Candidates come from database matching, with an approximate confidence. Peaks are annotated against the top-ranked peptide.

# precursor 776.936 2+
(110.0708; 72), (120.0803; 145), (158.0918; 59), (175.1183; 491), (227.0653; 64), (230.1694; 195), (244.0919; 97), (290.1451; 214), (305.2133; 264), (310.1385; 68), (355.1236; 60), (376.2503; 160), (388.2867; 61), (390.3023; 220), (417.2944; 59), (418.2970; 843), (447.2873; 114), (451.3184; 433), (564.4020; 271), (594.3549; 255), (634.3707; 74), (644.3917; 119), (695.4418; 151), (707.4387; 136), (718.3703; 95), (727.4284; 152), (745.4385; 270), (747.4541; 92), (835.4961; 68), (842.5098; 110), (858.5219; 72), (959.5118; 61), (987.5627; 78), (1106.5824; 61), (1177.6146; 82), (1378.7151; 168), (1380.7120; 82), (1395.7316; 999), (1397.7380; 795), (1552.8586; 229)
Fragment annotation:
175.1183  y1
305.2133  whole tag
594.3549  b3
1552.8586  prec
290.1451  y2
376.2503  b1
120.0803  imm. F
707.4387  b4
447.2873  b2
718.3703  y6
1177.6146  y10
835.4961  b5
1106.5824  y9
959.5118  y8
158.0918  y1-NH3
Hits: {"(tmtpro)-AAFLQSLVEDR": "99%"}
Modifications: a TMTpro tag on the N-terminus
Monoisotopic mass: 1551.8581 Da
Matched intensity: 30%
Cleavages seen: 7 of 10
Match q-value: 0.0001
Protein match: Protein transport protein Sec24A (Sec24a, Q3U2P1)
Protein positions: 1060-1070
Organism: Mus musculus
Stretches of unproven order: S6-E9
Likely also present: (tmtpro)-IPETLEEDQQFMLK(tmtpro) (3+, m/z 777.09): y1 451.3184, y2 564.4020, b3 644.3917, y3 695.4418, b4 745.4385, y4 842.5098, b5 858.5219, b6 987.5627

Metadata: Origin (species): Mus musculus. Sample details: material: chondrocytes; extract: total protein (unenriched); fraction: 11. Enzyme used for proteolysis: trypsin. Instrument = Orbitrap Fusion Lumos.